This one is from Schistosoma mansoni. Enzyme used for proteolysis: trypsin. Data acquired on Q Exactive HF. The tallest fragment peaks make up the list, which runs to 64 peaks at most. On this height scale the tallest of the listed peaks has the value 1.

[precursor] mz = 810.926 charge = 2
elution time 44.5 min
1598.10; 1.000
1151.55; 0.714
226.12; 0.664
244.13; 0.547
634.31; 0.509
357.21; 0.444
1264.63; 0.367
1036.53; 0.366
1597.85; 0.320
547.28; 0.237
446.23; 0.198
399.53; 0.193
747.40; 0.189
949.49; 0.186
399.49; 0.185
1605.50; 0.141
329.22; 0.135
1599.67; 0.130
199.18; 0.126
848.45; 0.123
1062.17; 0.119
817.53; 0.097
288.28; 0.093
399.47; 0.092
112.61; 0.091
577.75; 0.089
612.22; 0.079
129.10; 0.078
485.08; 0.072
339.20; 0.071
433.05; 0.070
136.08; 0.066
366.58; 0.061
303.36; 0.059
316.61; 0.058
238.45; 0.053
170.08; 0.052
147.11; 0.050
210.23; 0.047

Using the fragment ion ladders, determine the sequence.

Taking the precursor at m/z 810.926 with its charge of 2+, we get a neutral mass of 1619.837 Da.

Beginning at water plus a proton (19.018), read the y ions from the C-terminus:
y1 147.11: +128.09 = K
y(n) 446.23: +299.12 = an unresolved gap
y(n) 547.28: +101.05 = T
y(n) 634.31: +87.03 = S
y(n) 747.40: +113.09 = L/I
y(n) 848.45: +101.05 = T
y(n) 949.49: +101.04 = T
y(n) 1036.53: +87.04 = S
y(n) 1151.55: +115.02 = D
y(n) 1264.63: +113.08 = L/I
MH+ - last y ion: 356.21 = an unresolved gap

b-ion ladder, read starting at the N-terminus, from a single proton (1.007):
b(n) 244.13: +243.12 = a gap, perhaps D + K, or R + S
b(n) 357.21: +113.08 = L/I

That gives <243.12>LLDSTTLST<299.12>K; these steps do not settle the rest. L = Leu or Ile.

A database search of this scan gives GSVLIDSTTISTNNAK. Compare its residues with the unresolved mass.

Gap 243.12 -> GSV (243.122)
Gap 299.12 -> NNA (299.123)
Its calculated mass is 1619.837 Da, and the precursor gives 1619.837.

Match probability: 99%
Fragment matches: 1151.55 = y11 | 226.12 = b3-H2O | 244.13 = b3 | 634.31 = y6 | 357.21 = b4 | 1264.63 = y12 | 1036.53 = y10 | 547.28 = y5 | 446.23 = y4 | 747.40 = y7 | 949.49 = y9 | 329.22 = a4 | 848.45 = y8 | 129.10 = y1-H2O | 339.20 = b4-H2O | 147.11 = y1